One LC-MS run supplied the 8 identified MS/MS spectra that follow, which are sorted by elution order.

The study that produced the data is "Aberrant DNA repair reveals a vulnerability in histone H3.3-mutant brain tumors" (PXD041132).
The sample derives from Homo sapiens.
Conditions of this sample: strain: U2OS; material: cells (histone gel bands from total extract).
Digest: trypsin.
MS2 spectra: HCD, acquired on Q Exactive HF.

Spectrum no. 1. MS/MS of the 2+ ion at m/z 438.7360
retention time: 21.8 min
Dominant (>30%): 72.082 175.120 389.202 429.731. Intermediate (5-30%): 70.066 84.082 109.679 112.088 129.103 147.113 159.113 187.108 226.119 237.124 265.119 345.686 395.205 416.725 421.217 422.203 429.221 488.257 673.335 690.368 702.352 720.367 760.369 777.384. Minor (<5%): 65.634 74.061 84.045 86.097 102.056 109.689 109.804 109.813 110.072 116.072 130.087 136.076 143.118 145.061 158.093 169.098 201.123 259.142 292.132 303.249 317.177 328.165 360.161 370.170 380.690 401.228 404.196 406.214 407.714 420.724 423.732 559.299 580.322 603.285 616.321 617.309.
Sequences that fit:
1. VSGNTSRR	0.90
Formula: C33H61N15O13
Calculated mass: 875.4573 Da
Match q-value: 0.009
Marked peaks:
y1 +R: 175.12
y5^2+: 317.18
y6 +G: 690.37
y6^2+: 345.69
y7^2+ +S: 389.20
b2 +VS: 187.11
b7: 702.35
y1-17: 158.09
y3-17: 401.23
y5-17: 616.32
y6-17: 673.34
y7-17: 760.37
y7-17^2+: 380.69
b2-18: 169.10
b3-18: 226.12
a2: 159.11
prec-18^2+: 429.73
int(SG): 145.06
imm. V: 72.08
imm. T: 74.06
imm. R-17: 112.09

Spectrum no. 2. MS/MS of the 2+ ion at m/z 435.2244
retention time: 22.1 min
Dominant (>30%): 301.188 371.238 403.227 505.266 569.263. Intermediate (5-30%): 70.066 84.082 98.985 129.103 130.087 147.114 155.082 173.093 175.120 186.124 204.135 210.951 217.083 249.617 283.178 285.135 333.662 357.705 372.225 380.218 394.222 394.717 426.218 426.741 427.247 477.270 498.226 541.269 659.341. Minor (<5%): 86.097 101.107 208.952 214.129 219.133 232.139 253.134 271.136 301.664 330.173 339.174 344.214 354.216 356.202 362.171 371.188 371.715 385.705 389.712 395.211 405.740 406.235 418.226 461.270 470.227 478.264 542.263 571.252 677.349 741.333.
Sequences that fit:
1. GRM[+15.9949]HAPGK	0.99
Formula: C35H60N14O10S
Calculated mass: 868.4338 Da
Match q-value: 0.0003
Marked peaks:
y1 +K: 147.11
y2 +G: 204.14
y3 +P: 301.19
y4 +A: 372.23
b2 +GR: 214.13
b4 +M[+15.9949]H: 498.23
b4^2+: 249.62
b5 +A: 569.26
b5^2+: 285.14
b6^2+ +P: 333.66
b7^2+ +G: 362.17
y1-18: 129.10
y1-17: 130.09
y2-18: 186.12
y3-18: 283.18
y4-18: 354.22
b5-64: 505.27
b7-64: 659.34
a5: 541.27
prec-64^2+: 403.23
prec-18^2+: 426.22
imm. P: 70.07
imm. K-17: 84.08
imm. K: 101.11

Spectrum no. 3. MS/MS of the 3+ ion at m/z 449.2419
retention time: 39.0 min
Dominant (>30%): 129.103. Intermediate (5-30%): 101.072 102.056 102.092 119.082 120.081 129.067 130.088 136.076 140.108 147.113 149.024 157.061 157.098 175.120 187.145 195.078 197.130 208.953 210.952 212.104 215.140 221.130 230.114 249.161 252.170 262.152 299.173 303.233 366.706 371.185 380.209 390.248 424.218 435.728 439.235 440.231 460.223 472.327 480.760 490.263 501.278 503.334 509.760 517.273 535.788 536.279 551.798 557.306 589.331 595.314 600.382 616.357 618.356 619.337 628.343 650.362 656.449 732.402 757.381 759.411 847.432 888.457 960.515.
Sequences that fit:
1. GVTQIDNDLKSR	0.99
Formula: C55H96N18O21
Calculated mass: 1344.6997 Da
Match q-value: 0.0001
Marked peaks:
y1 +R: 175.12
y2 +S: 262.15
y3 +K: 390.25
y4 +L: 503.33
y4^2+: 252.17
y5 +D: 618.36
y6 +N: 732.40
y6^2+: 366.71
y7 +D: 847.43
y7^2+: 424.22
y8 +I: 960.52
y8^2+: 480.76
y10^2+ +TQ: 595.31
b2 +GV: 157.10
y9-18^2+: 535.79
y9-17^2+: 536.28
a2: 129.10
int(TQ-18): 212.10
int(TQ): 230.11
imm. Q: 101.07

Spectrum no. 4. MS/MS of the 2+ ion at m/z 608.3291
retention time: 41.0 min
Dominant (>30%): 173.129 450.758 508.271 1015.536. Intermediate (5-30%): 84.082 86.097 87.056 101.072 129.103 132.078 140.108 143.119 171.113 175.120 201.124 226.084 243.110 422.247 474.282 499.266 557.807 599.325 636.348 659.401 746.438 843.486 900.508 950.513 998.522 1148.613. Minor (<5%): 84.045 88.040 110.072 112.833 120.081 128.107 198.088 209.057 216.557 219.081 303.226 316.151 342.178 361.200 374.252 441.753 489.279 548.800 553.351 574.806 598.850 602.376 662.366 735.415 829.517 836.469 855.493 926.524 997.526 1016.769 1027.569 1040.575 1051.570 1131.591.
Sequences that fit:
1. TVDGPSGKLWR	0.99
Formula: C54H86N16O16
Calculated mass: 1214.6408 Da
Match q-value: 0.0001
Marked peaks:
y1 +R: 175.12
y2 +W: 361.20
y3 +L: 474.28
y4 +K: 602.38
y5 +G: 659.40
y6 +S: 746.44
y7 +P: 843.49
y7^2+: 422.25
y8 +G: 900.51
y8^2+: 450.76
y9 +D: 1015.54
y9^2+: 508.27
y10^2+ +V: 557.81
b2 +TV: 201.12
b3 +D: 316.15
y8-18^2+: 441.75
y9-18: 997.53
y9-18^2+: 499.27
y10-18^2+: 548.80
a2: 173.13
prec-18^2+: 599.33
imm. K-17: 84.08
imm. L/I: 86.10
imm. D: 88.04

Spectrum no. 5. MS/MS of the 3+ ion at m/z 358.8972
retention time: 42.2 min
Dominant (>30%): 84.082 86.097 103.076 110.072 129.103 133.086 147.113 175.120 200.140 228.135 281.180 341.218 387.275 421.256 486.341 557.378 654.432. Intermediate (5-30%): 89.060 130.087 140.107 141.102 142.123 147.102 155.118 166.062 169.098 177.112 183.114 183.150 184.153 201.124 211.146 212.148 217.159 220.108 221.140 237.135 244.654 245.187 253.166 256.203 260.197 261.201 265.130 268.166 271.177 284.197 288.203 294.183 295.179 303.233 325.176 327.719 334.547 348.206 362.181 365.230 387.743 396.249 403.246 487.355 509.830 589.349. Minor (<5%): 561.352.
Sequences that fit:
1. HLGILGPVIR	0.90
Formula: C50H87N15O11
Calculated mass: 1073.6709 Da
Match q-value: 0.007
Marked peaks:
y1 +R: 175.12
y2 +I: 288.20
y3 +V: 387.28
y5^2+ +GP: 271.18
y6 +L: 654.43
y6^2+: 327.72
b4: 421.26
b4-18: 403.25
int(LGP): 268.17
int(LGI): 284.20
int(GILG): 341.22
imm. L/I: 86.10
imm. H: 110.07

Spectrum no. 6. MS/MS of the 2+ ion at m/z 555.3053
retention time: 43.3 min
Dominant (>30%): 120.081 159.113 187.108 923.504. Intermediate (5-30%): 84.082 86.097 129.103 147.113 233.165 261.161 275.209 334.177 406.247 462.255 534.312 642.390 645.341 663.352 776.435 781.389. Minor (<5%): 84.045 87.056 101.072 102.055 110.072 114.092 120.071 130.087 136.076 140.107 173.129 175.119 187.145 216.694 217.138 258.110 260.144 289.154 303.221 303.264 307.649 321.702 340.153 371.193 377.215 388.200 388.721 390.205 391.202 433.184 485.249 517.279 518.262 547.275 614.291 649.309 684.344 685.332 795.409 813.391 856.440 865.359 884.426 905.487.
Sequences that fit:
1. SVFLEQMKK	0.99
Formula: C50H84N12O14S
Calculated mass: 1108.5951 Da
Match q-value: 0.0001
Marked peaks:
y1 +K: 147.11
y2 +K: 275.21
y3 +M: 406.25
y4 +Q: 534.31
y5 +E: 663.35
y6 +L: 776.44
y6^2+: 388.72
y7 +F: 923.50
y7^2+: 462.26
b2 +SV: 187.11
b3 +F: 334.18
y1-18: 129.10
y1-17: 130.09
y4-17: 517.28
y5-18: 645.34
y7-18: 905.49
a2: 159.11
int(FL-28): 233.17
int(EQ): 258.11
int(MK): 260.14
int(FL): 261.16
int(LEQ): 371.19
int(QMK): 388.20
int(FLE): 390.21
int(FLEQ): 518.26
imm. E-18: 84.05
imm. K-17: 84.08
imm. L/I: 86.10
imm. Q: 101.07
imm. E: 102.06
imm. F: 120.08

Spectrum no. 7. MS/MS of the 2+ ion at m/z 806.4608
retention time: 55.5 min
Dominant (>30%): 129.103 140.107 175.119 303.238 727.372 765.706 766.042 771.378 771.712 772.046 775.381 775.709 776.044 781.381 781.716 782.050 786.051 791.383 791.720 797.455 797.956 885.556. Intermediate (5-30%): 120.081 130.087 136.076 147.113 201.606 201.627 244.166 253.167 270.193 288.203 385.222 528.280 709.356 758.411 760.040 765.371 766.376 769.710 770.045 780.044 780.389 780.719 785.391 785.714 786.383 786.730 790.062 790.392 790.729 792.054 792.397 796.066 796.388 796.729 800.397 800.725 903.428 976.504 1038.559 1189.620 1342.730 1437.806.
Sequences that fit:
1. IRDLNDEINKLLR	0.90
Formula: C69H122N22O22
Calculated mass: 1610.9104 Da
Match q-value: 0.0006
Marked peaks:
y1 +R: 175.12
y2 +L: 288.20
y7: 885.56
y11: 1342.73
b2 +IR: 270.19
b3 +D: 385.22
b6 +LND: 727.37
b12: 1437.81
b2-17: 253.17
b6-18: 709.36
prec-18^2+: 797.46
prec-17^2+: 797.96

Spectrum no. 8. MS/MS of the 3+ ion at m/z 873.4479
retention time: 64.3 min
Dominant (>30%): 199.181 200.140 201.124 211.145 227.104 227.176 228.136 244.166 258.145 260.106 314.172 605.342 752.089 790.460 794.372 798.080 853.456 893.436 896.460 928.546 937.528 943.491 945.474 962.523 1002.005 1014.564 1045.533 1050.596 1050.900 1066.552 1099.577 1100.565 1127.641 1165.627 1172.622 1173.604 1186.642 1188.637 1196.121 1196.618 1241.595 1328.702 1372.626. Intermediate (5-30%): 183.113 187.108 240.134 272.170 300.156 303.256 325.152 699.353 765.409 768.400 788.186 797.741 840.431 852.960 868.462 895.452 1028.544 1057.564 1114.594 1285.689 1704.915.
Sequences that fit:
1. NLPYKITAEEMYDIFGKYGPIR	0.90
Formula: C122H184N28O34S
Calculated mass: 2617.3250 Da
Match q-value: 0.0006
Marked peaks:
y5: 605.34
y7 +GK: 790.46
y8 +F: 937.53
y9 +I: 1050.60
y10 +D: 1165.63
y11 +Y: 1328.70
y16^2+: 945.47
y17^2+ +I: 1002.01
y20^2+ +PYK: 1196.12
y20^3+: 797.74
b2 +NL: 228.14
a2: 200.14
y20^3+ iso1: 798.08
y20^2+ iso1: 1196.62